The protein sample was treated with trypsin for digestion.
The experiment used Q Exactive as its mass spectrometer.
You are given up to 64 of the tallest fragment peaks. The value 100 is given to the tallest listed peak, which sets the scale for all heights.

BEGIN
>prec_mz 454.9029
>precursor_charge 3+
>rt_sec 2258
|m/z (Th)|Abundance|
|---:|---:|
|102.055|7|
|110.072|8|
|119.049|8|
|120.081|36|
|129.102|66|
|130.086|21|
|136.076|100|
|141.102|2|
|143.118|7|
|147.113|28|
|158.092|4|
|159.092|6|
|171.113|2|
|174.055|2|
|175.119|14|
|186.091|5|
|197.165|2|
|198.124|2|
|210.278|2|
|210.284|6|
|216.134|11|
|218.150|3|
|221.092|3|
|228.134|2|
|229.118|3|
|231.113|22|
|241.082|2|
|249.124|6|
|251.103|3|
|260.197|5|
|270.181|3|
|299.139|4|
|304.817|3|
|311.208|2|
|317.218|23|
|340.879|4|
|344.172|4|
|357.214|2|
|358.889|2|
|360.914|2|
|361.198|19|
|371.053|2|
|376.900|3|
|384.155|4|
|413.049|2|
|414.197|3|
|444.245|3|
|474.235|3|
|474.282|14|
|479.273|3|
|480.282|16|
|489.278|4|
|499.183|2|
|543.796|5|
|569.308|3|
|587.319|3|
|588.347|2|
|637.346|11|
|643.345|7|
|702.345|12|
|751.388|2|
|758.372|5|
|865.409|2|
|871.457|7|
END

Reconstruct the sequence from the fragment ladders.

The neutral mass is 1361.687 Da for the 3+ precursor at m/z 454.9029.

Beginning at water plus a proton (19.018), read the y ions from the C-terminus:
y1 147.113: +128.095 = K
y2 260.197: +113.084 = L/I
y3 317.218: +57.021 = G
y4 480.282: +163.064 = Y
y5 643.345: +163.063 = Y
y6 758.372: +115.027 = D
y7 871.457: +113.085 = L/I
Intact peptide (MH+) less the final y ion: 491.24 = residues not identified by this step

The steps fix <gap 491.24>LDYYGLK, where a mass stands for residues that they leave open. L stands for leucine or isoleucine, which have the same mass.

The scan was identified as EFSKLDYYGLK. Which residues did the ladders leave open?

The gap of 491.24 is EFSK, calculated 491.238.
The whole peptide comes to 1361.687 Da, against 1361.687 measured.

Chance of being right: 0.99
Fragment ions:
y(1)+	147.113
y(2)+	260.197
y(3)+	317.218
y(4)+	480.282
y(5)+	643.345
y(6)+	758.372
y(7)+	871.457
y(9)++	543.796
y(1)-H2O+	129.102
y(1)-NH3+	130.086
b(4)-H2O+	474.235
b(5)-H2O+	587.319
b(6)-H2O+	702.345
b(7)-H2O+	865.409
a(1)+	102.055
a(2)+	249.124
internal GL-CO	143.118
internal GL	171.113
internal SK-H2O	198.124
internal SK	216.134
internal YG	221.092
internal LD	229.118
internal KLD	357.214
internal YYG	384.155
internal SKLD	444.245
internal DYYG	499.183
immonium F	120.081
immonium Y	136.076